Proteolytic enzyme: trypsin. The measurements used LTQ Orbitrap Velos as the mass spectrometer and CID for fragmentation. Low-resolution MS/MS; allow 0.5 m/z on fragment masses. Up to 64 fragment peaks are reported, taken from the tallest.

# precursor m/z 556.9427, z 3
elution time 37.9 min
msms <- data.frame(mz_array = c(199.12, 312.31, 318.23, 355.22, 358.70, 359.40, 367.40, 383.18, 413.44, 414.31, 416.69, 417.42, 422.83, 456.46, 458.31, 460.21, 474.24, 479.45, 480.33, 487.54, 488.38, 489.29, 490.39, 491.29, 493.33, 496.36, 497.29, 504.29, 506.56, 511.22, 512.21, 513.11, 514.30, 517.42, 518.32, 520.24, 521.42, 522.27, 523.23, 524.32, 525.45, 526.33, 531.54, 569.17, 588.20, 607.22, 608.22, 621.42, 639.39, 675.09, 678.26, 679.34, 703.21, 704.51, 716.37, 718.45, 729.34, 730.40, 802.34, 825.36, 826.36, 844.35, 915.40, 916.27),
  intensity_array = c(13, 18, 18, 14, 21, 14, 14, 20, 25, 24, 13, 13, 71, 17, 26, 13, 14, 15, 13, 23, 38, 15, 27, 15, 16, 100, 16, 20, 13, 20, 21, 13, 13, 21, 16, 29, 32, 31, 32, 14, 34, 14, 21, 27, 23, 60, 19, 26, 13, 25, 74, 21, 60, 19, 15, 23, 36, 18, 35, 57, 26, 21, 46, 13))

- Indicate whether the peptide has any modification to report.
  No reportable modification.

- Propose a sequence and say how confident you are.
  RPSGGNFQFASQASSK
Confidence in the match: very high, 99%

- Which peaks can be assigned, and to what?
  {"b(7)++": 358.70, "b(8)++": 422.83, "b(9)++": 496.36, "y(5)": 520.24, "b(6)": 569.17, "y(6)": 607.22, "y(6) 13C": 608.22, "b(12)++": 639.39, "y(7)": 678.26, "y(7) 13C": 679.34, "b(7)": 716.37, "b(14)++": 718.45, "y(8)": 825.36, "b(8)": 844.35}

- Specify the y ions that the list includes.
  y5, y6, y7 and y8.

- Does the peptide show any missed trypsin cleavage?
  No missed cleavages.